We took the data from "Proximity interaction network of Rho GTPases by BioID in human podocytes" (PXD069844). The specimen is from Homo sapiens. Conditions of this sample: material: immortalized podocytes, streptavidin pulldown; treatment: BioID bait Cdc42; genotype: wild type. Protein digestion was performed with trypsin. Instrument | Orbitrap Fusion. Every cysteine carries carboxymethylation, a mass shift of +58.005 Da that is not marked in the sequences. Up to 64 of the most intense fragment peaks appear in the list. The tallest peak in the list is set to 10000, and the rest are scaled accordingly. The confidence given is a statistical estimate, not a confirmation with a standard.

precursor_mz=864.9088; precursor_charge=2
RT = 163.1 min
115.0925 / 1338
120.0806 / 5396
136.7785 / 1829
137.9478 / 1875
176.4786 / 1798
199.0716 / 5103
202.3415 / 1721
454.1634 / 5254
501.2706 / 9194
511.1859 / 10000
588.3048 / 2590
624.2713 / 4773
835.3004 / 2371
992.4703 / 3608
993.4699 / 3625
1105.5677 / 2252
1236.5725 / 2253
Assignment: [+27.9949]-DYFGLLFQESPEQK
Probability correct: 40%
Alternative assignments: anything else [60%]
Measured neutral mass: 1727.803 Da
Fragment matches:
ion	m/z
Imm-F	120.0806
b3	454.1634
y4	501.2706
b4	511.1859
y5	588.3048
b5	624.2713
y8	992.4703
y8 13C	993.4699
y9	1105.5677